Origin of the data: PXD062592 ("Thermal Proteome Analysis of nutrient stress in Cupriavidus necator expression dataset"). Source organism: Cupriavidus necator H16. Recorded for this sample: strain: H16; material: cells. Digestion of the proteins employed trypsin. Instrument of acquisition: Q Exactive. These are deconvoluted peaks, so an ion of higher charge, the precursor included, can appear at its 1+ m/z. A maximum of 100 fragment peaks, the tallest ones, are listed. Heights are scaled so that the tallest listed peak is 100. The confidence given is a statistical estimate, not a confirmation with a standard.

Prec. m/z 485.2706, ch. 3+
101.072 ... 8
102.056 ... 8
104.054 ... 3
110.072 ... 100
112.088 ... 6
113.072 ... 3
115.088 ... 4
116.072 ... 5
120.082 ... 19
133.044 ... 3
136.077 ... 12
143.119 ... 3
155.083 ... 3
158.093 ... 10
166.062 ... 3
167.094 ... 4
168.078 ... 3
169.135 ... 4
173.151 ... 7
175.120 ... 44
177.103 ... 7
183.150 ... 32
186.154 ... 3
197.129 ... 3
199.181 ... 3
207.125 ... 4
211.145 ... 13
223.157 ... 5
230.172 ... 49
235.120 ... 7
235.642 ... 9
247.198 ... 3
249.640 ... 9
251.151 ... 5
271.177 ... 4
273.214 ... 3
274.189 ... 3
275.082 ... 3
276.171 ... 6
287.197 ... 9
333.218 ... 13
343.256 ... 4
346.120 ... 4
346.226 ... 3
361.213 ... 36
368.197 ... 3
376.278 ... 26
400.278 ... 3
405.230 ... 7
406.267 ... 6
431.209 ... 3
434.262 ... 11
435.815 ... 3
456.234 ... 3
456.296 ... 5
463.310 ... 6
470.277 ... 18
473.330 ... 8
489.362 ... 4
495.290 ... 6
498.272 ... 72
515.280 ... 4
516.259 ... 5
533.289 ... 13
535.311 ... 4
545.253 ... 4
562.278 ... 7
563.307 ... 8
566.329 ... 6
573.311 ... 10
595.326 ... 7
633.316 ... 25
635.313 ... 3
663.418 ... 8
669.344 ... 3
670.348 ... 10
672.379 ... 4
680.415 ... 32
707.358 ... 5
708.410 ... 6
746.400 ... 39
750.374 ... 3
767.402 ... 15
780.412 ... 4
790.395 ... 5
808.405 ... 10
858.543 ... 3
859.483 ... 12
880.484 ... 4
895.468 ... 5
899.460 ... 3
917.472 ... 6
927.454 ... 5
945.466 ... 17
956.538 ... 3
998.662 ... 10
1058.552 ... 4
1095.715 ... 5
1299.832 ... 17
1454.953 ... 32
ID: [+229.1629]-MHPLLANC[+57.0215]LR - 0.99
Modifications: a TMT 6/10/11-plex tag on the N-terminus and carbamidomethylation on C8
Elemental formula: C60[13C]4H109N18[15N]O15S2
Calculated mass: 1452.7897 Da
Error: +0.2 ppm
Explained intensity: 49%
Cleavages seen: 7 of 9
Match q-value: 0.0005
Species: Cupriavidus necator
Interpreted peaks: 104.054 is Imm-M | 110.072 is Imm-H | 112.088 is Imm-R-NH3 | 133.044 is Imm-C(cam) | 158.093 is y1-NH3 | 175.120 is y1 | 230.172 is cleaved tag | 249.640 is b2 2+ | 271.177 is y2-NH3 | 333.218 is a1 | 346.120 is internal-ANC[+57.0215] | 361.213 is b1 | 431.209 is y3-NH3 | 470.277 is a2 | 498.272 is b2 | 545.253 is y4-NH3 | 562.278 is y4 | 595.326 is b3 | 633.316 is y5 | 669.344 is internal-PLLANC[+57.0215] | 680.415 is a4 | 708.410 is b4 | 746.400 is y6 | 859.483 is y7 | 956.538 is y8